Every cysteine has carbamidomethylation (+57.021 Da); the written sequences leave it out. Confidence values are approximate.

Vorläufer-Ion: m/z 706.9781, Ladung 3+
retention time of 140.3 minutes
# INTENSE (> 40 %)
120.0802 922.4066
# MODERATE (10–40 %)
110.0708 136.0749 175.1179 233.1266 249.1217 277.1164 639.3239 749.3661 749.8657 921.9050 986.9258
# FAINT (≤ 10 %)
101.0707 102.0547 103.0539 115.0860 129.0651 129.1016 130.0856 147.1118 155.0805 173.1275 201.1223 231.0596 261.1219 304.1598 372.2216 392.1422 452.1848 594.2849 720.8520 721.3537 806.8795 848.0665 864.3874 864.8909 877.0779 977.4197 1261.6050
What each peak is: 120.0802 -> imm F, 922.4066 -> y_15(2+) iso1, 249.1217 -> a_2, 921.9050 -> y_15(2+), 136.0749 -> imm Y, 277.1164 -> b_2, 639.3239 -> y_10(2+), 749.8657 -> y_12(2+) iso1, 749.3661 -> y_12(2+), 233.1266 -> internal YP-28, 175.1179 -> y_1, 806.8795 -> y_13(2+), 864.8909 -> y_14(2+) iso1, 102.0547 -> imm E, 304.1598 -> y_2, 261.1219 -> internal YP, 231.0596 -> internal DD, 864.3874 -> y_14(2+), 977.4197 -> y_16-18(2+), 721.3537 -> y_11(2+) iso1, 720.8520 -> y_11(2+), 392.1422 -> b_3
Best hit: FEDDDGYPYLEVSREER
Match confidence: 99%
Theoretical neutral mass: 2117.9178 Da; Share of listed intensity explained: 79%; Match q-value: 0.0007; Protein match: BMA-MYO-3 (Bma-myo-3, A0A1P6BIP7); Species: Brugia malayi; Observed mass: 2117.912 Da; Order taken from the database: F1-E2, P8-E15

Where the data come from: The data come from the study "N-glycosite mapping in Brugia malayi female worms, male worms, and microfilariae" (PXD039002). The sample was sourced from Brugia malayi. Sample conditions: material: whole worms; time: adult male; treatment: PNGase F deglycosylation in 18O water; extract: total tryptic peptides (no enrichment). The protease here was trypsin. The peptides were measured on Q Exactive.